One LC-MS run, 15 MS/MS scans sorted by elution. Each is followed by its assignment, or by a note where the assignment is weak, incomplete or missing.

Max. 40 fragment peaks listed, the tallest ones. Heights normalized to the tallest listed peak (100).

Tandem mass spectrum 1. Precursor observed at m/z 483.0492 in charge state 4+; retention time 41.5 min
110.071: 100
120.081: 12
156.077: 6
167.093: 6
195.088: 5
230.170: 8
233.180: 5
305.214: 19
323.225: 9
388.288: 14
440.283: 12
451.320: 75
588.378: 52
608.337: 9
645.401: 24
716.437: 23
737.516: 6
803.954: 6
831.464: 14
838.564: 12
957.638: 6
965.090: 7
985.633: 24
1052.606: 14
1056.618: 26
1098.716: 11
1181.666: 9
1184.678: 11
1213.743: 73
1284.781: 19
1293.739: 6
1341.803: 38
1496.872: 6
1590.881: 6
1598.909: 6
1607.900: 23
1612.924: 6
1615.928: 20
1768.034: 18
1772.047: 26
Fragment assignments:
451.320: y1 +K[TMTpro]
588.378: y2 +H
645.401: y3 +G
716.437: y4 +A
831.464: y5 +D
737.516: b1 +[TMTpro]-K[TMTpro]
838.564: b2 +T
985.633: b3 +F
1098.716: b4 +L
1213.743: b5 +D
1284.781: b6 +A
1341.803: b7 +G
957.638: a3
965.090: precursor^2
167.093: internal-GH-CO
195.088: internal-GH
110.071: immonium H
120.081: immonium F
305.214: cleaved tag
Call: [TMTpro]-K[TMTpro]TFLDAGHK[TMTpro] [99%]

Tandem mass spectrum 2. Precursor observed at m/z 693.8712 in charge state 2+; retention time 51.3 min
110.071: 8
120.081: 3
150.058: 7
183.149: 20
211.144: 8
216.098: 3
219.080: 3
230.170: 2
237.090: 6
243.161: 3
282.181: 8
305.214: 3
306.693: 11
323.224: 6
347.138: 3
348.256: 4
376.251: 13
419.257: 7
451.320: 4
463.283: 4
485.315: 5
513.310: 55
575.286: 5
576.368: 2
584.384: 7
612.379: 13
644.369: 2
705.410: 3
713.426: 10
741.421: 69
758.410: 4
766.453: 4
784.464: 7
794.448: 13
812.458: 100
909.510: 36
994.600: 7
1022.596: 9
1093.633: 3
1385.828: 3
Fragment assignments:
150.058: y1 +M
237.090: y2 +S
575.286: y6
376.251: b1 +[TMTpro]-A
513.310: b2 +H
612.379: b3 +V
741.421: b4 +E
812.458: b5 +A
909.510: b6 +P
1022.596: b7 +I
1093.633: b8 +A
219.080: y2-H2O
347.138: y4-H2O
794.448: b5-H2O
348.256: a1
485.315: a2
584.384: a3
713.426: a4
784.464: a5
994.600: a7
183.149: internal-PI-CO
211.144: internal-PI
216.098: internal-AGS
282.181: internal-API
110.071: immonium H
305.214: cleaved tag
Call: [TMTpro]-AHVEAPIAGSM [99%]

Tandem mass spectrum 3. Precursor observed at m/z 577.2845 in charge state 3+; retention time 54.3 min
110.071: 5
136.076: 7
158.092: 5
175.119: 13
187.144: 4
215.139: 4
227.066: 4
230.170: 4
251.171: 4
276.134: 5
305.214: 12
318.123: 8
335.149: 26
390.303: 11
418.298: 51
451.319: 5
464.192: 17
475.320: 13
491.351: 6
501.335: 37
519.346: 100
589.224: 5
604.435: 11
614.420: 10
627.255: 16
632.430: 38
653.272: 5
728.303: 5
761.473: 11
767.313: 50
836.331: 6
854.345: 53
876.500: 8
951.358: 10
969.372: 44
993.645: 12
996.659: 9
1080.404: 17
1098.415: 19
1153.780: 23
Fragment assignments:
175.119: y1 +R
335.149: y2 +C[Carbamidomethyl]
464.192: y3 +E
627.255: y4 +Y
767.313: y6 +GT[Dehydrated]
854.345: y7 +S
969.372: y8 +D
1098.415: y9 +E
418.298: b1 +[TMTpro]-L
519.346: b2 +T
632.430: b3 +L
761.473: b4 +E
876.500: b5 +D
158.092: y1-NH3
318.123: y2-NH3
836.331: y7-H2O
951.358: y8-H2O
1080.404: y9-H2O
501.335: b2-H2O
614.420: b3-H2O
390.303: a1
491.351: a2
604.435: a3
187.144: internal-TL-CO
215.139: internal-TL
136.076: immonium Y
305.214: cleaved tag
Call: [TMTpro]-LTLEDSGT[Dehydrated]YEC[Carbamidomethyl]R [55%]; or [TMTpro]-LTLEDS[Dehydrated]GTYEC[Carbamidomethyl]R [20%]
Same sequence; the site is what is uncertain.

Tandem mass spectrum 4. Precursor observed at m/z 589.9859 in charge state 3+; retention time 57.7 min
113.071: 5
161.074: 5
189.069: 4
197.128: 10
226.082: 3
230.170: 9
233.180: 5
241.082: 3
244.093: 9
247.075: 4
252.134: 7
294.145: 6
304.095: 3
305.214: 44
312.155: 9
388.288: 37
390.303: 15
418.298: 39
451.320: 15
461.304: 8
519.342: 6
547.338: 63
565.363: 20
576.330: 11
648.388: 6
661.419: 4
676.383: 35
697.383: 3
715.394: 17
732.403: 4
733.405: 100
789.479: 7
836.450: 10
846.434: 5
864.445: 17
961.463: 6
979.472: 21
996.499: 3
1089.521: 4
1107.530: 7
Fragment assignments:
451.320: y1 +K[TMTpro]
565.363: y2 +N
789.479: y4 +Q[Ammonia-loss]I
418.298: b1 +[TMTpro]-I
547.338: b2 +E
676.383: b3 +E
733.405: b4 +G
864.445: b5 +M
979.472: b6 +D
661.419: y3-NH3
715.394: b4-H2O
846.434: b5-H2O
961.463: b6-H2O
390.303: a1
519.342: a2
648.388: a3
836.450: a5
161.074: internal-GM-CO
189.069: internal-GM
247.075: internal-MD
304.095: internal-GMD
305.214: cleaved tag
Call: [TMTpro]-IEEGMDQ[Ammonia-loss]INK[TMTpro] [20%]; or [TMTpro]-IEEGMDQIN[Ammonia-loss]K[TMTpro] [10%]
Same sequence; the site is what is uncertain.

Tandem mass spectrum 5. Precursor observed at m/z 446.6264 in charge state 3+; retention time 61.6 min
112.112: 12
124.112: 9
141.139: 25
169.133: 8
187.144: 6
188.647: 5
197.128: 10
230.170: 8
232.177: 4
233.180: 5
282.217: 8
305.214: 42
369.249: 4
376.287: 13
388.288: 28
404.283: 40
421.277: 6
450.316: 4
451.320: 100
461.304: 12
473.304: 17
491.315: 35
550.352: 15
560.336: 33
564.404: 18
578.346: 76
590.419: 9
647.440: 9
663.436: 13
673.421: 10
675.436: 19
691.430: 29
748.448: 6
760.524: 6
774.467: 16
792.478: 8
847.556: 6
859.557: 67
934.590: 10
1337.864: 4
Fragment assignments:
451.320: y1 +K[TMTpro]
564.404: y2 +L
647.440: y3 +T[Dehydrated]
760.524: y4 +L
847.556: y5 +S
934.590: y6 +S
404.283: b1 +[TMTpro]-V
491.315: b2 +S
578.346: b3 +S
691.430: b4 +L
774.467: b5 +T[Dehydrated]
473.304: b2-H2O
560.336: b3-H2O
673.421: b4-H2O
376.287: a1
550.352: a3
663.436: a4
1337.864: precursor
169.133: internal-LT[Dehydrated]-CO
197.128: internal-LT[Dehydrated]
305.214: cleaved tag
Call: [TMTpro]-VSSLT[Dehydrated]LK[TMTpro] [90%]

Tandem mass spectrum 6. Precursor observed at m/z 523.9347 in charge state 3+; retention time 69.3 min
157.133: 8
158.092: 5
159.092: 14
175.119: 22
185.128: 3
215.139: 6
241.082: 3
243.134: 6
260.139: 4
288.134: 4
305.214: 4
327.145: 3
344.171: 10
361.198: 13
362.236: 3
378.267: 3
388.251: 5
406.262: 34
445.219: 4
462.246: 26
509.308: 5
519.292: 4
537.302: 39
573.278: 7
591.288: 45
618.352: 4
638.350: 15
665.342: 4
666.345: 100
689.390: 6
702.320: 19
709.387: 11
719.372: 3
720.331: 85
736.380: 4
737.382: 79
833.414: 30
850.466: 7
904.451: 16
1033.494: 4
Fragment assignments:
175.119: y1 +R
361.198: y2 +W
462.246: y3 +T
591.288: y4 +E
720.331: y5 +E
833.414: y6 +L
904.451: y7 +A
1033.494: y8 +E
406.262: b1 +[TMTpro]-T
537.302: b2 +M
666.345: b3 +E
737.382: b4 +A
850.466: b5 +L
158.092: y1-NH3
344.171: y2-NH3
445.219: y3-NH3
573.278: y4-H2O
702.320: y5-H2O
519.292: b2-H2O
719.372: b4-H2O
378.267: a1
509.308: a2
638.350: a3
709.387: a4
157.133: internal-AL-CO
185.128: internal-AL
215.139: internal-LE-CO
243.134: internal-LE
260.139: internal-TW-CO
288.134: internal-TW
159.092: immonium W
305.214: cleaved tag
Call: [TMTpro]-TMEALEETWR [99%]

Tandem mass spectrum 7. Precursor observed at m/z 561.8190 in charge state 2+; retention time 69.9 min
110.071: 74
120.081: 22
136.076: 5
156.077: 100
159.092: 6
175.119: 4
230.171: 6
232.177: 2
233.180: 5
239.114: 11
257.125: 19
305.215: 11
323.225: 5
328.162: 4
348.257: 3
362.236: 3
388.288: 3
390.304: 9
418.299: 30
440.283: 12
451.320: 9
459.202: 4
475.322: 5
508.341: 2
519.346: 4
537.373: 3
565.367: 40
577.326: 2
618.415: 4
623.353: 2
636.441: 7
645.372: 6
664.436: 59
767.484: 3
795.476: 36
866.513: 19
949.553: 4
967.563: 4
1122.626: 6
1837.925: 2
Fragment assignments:
156.077: y1 +H
257.125: y2 +T
328.162: y3 +A
459.202: y4 +M
418.299: b1 +[TMTpro]-I
565.367: b2 +F
664.436: b3 +V
795.476: b4 +M
866.513: b5 +A
967.563: b6 +T
239.114: y2-H2O
949.553: b6-H2O
390.304: a1
537.373: a2
636.441: a3
767.484: a4
1122.626: precursor
110.071: immonium H
120.081: immonium F
305.215: cleaved tag
Call: [TMTpro]-IFVMATH [99%]

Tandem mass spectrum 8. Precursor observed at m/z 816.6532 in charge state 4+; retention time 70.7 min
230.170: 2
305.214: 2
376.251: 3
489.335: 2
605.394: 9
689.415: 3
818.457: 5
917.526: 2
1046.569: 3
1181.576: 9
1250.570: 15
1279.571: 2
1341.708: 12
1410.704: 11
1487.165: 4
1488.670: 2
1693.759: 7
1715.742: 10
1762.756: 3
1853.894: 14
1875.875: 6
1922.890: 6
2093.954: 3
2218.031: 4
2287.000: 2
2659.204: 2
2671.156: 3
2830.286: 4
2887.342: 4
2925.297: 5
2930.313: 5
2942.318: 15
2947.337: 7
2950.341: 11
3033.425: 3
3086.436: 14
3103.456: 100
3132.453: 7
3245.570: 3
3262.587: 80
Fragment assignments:
605.394: y3 +PGK[TMTpro]
1341.708: y9
1853.894: y14
2218.031: y17 +VQD[Cation:Na]
376.251: b1 +[TMTpro]-A
489.335: b2 +L
689.415: b4 +AE
818.457: b5 +E
917.526: b6 +V
1046.569: b7 +E
1410.704: b10 +VQD[Cation:Na]
1922.890: b15
2093.954: b17 +GN
2659.204: b21
1279.571: y20-NH3^2
305.214: cleaved tag
Call: [TMTpro]-ALAEEVEVQDGPNEDGNMFMRPGK[TMTpro] and a sodium ion in place of a proton (+21.982 Da), position not fixed by the fragments [40%]

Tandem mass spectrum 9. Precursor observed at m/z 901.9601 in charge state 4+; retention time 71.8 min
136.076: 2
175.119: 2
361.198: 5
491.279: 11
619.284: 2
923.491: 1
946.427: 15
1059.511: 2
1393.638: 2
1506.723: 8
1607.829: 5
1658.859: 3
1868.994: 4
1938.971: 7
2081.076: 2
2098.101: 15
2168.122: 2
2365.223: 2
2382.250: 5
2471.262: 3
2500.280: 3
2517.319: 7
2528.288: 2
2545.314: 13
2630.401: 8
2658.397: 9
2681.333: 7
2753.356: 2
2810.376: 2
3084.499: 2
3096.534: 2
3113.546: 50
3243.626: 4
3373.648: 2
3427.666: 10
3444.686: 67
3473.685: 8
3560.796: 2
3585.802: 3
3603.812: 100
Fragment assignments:
175.119: y1 +R
361.198: y2 +W
619.284: y4 +EE
946.427: y7 +PTE
1059.511: y8 +I
1393.638: y12
1506.723: y13 +I
2681.333: y24
2810.376: y25 +E
3113.546: y27 +FR
491.279: b2 +[TMTpro]-AD
923.491: b5 +FRE
2098.101: b16
2382.250: b20
2545.314: b21 +Y
2658.397: b22 +I
3243.626: b27
1658.859: b12-NH3
1868.994: b14-NH3
2081.076: b16-NH3
2365.223: b20-NH3
2528.288: b21-NH3
2517.319: a21
2630.401: a22
3603.812: precursor
136.076: immonium Y
Call: [TMTpro]-ADFREPNAQVSRPIPDIGGGYIPTEEEWR as its M+1 isotope [90%]

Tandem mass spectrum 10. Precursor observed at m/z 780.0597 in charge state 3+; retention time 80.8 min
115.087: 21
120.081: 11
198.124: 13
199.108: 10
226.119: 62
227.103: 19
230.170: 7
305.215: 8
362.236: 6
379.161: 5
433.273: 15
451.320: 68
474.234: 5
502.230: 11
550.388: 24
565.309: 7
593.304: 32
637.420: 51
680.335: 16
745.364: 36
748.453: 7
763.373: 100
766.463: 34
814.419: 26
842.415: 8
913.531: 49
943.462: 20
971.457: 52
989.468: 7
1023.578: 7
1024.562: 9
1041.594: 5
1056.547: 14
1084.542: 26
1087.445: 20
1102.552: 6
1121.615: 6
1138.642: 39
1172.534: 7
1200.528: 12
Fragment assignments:
451.320: y1 +K[TMTpro]
550.388: y2 +V
637.420: y3 +S
766.463: y4 +E
913.531: y5 +F
1041.594: y6 +Q
1138.642: y7 +P
362.236: b1 +[TMTpro]-G
433.273: b2 +A
593.304: b3 +C[Carbamidomethyl]
680.335: b4 +S
1087.445: b7 +T[Phospho]PE
1200.528: b8 +L
748.453: y4-H2O
1023.578: y6-H2O
1024.562: y6-NH3
1121.615: y7-NH3
763.373: b5-H3PO4
989.468: b7-H3PO4
1102.552: b8-H3PO4
565.309: a3
1172.534: a8
198.124: internal-PQ-CO
199.108: internal-PE-CO
226.119: internal-PQ
227.103: internal-PE
502.230: internal-PQFE
120.081: immonium F
305.215: cleaved tag
Call: [TMTpro]-GAC[Carbamidomethyl]ST[Phospho]PELPQFESVK[TMTpro] [95%]

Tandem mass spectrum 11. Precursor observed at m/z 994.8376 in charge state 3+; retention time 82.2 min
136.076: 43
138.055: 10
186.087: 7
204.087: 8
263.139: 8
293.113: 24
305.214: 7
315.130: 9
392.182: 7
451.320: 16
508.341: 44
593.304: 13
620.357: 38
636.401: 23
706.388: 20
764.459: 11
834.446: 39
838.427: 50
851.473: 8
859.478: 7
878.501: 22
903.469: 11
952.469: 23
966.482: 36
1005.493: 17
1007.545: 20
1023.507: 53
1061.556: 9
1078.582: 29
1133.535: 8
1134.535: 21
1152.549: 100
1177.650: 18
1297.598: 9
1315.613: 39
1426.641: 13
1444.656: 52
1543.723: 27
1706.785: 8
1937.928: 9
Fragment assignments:
451.320: y1 +K[TMTpro]
508.341: y2 +G
636.401: y3 +Q
764.459: y4 +Q
878.501: y5 +N
1007.545: y6 +E
1078.582: y7 +A
1177.650: y8 +V
834.446: y12^2
620.357: b3 +[TMTpro]-SLD
838.427: b4 +W[Dioxidation]
952.469: b5 +N
1023.507: b6 +A
1152.549: b7 +E
1315.613: b8 +Y
1444.656: b9 +E
1543.723: b10 +V
1706.785: b11 +Y
1061.556: y7-NH3
1005.493: b6-H2O
1134.535: b7-H2O
1297.598: b8-H2O
1426.641: b9-H2O
186.087: internal-NA
263.139: internal-VY
293.113: internal-EY
315.130: internal-NAE
392.182: internal-YEV
136.076: immonium Y
305.214: cleaved tag
Call: [TMTpro]-SLDW[Dioxidation]NAEYEVYVVAENQQGK[TMTpro] [90%]

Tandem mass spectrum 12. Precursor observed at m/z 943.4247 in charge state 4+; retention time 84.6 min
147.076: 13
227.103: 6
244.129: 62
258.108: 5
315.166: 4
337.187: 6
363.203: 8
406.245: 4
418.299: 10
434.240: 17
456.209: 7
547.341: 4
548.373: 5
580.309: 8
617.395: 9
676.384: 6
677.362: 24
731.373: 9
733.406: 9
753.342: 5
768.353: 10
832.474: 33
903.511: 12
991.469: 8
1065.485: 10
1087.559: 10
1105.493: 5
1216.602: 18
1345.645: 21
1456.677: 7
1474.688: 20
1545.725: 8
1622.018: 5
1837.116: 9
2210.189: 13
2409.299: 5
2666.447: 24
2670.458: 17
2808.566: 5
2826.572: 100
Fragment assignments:
147.076: y1 +Q
244.129: y2 +P
315.166: y3 +A
580.309: y6 +PPA
677.362: y7 +P
418.299: b1 +[TMTpro]-L
547.341: b2 +E
676.384: b3 +E
733.406: b4 +G
832.474: b5 +V
903.511: b6 +A
227.103: y2-NH3
731.373: y8-NH3
1087.559: b8-H3PO4
1216.602: b9-H3PO4
1345.645: b10-H3PO4
1474.688: b11-H3PO4
1545.725: b12-H3PO4
258.108: internal-QE
337.187: internal-PPAA
363.203: internal-APPP
434.240: internal-PPPAA
456.209: internal-PTQE
Call: [TMTpro]-LEEGVAS[Phospho]DEEEAEGAEPGSAPTQEPEAPPPAAPQ [90%]

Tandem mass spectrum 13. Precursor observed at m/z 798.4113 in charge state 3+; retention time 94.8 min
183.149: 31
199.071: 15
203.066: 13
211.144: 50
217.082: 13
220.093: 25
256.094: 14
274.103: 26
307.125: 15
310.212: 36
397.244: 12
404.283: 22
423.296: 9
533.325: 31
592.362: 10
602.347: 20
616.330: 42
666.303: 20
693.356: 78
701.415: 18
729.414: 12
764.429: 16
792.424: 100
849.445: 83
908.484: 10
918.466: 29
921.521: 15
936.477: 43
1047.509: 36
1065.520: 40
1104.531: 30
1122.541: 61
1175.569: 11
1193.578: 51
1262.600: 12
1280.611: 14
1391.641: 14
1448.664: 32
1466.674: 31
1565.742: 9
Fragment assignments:
220.093: y2 +SN
307.125: y3 +S
616.330: y6 +PLV
729.414: y7 +L
404.283: b1 +[TMTpro]-V
533.325: b2 +E
693.356: b3 +C[Carbamidomethyl]
792.424: b4 +V
849.445: b5 +G
936.477: b6 +S
1065.520: b7 +E
1122.541: b8 +G
1193.578: b9 +A
1280.611: b10 +S
1466.674: b12 +EG
1565.742: b13 +V
203.066: y2-NH3
918.466: b6-H2O
1047.509: b7-H2O
1104.531: b8-H2O
1175.569: b9-H2O
1262.600: b10-H2O
1391.641: b11-H2O
1448.664: b12-H2O
764.429: a4
908.484: a6
183.149: internal-LP-CO
199.071: internal-SE-H2O
211.144: internal-LP
217.082: internal-SE
256.094: internal-GSE-H2O
274.103: internal-GSE
310.212: internal-VLP
397.244: internal-PLVS
423.296: internal-VLPL
Call: [TMTpro]-VEC[Carbamidomethyl]VGSEGASEGVVLPLVSSN [99%]

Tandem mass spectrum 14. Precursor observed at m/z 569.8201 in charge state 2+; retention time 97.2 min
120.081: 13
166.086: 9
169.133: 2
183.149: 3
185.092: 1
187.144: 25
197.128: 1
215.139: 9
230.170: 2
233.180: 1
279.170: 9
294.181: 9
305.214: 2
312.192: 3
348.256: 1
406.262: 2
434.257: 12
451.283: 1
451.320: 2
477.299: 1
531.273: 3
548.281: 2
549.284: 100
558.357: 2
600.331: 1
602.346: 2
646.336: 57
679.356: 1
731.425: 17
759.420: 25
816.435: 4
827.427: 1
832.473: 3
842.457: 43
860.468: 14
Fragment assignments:
166.086: y1 +F
279.170: y2 +L
434.257: b1 +[TMTpro]-E
549.284: b2 +D
646.336: b3 +P
759.420: b4 +I
860.468: b5 +T
531.273: b2-H2O
842.457: b5-H2O
406.262: a1
731.425: a4
832.473: a5
187.144: internal-IT-CO
197.128: internal-IT-H2O
215.139: internal-IT
294.181: internal-PIT-H2O
312.192: internal-PIT
120.081: immonium F
305.214: cleaved tag
Call: [TMTpro]-EDPITLF [99%]

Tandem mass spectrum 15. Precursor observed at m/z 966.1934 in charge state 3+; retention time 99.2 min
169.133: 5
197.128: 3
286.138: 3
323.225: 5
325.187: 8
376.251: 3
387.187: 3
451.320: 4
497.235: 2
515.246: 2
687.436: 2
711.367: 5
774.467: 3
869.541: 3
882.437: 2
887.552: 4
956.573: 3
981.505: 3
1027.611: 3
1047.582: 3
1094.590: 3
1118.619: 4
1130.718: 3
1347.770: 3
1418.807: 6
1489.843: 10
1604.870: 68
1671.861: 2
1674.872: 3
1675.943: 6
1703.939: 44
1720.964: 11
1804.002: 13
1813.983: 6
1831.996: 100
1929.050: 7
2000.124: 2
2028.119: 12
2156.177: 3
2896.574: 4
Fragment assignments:
451.320: y1 +K[TMTpro]
882.437: b5
981.505: b6 +V
1094.590: b7 +L
Call: [TMTpro]-ELM[Oxidation]MGVLGPLSIDPNMLNAQK[TMTpro] as its M+1 isotope [30%]; or [TMTpro]-ELMM[Oxidation]GVLGPLSIDPNMLNAQK[TMTpro] as its M+1 isotope [30%]
Same sequence; the site is what is uncertain.

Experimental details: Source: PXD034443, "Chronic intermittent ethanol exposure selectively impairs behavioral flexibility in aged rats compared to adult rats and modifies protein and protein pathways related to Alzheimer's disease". Organism: Rattus norvegicus. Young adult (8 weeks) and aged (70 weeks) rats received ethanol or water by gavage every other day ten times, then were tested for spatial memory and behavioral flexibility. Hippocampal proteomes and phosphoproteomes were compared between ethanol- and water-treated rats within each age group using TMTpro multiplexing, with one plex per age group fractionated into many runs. The sample: material: hippocampus; time: aged (70 weeks old at start); tmt mix: ethanol gavage and water gavage rats; fraction: 18. The enzyme used for digestion was trypsin. What were the spectra measured on? Q Exactive HF.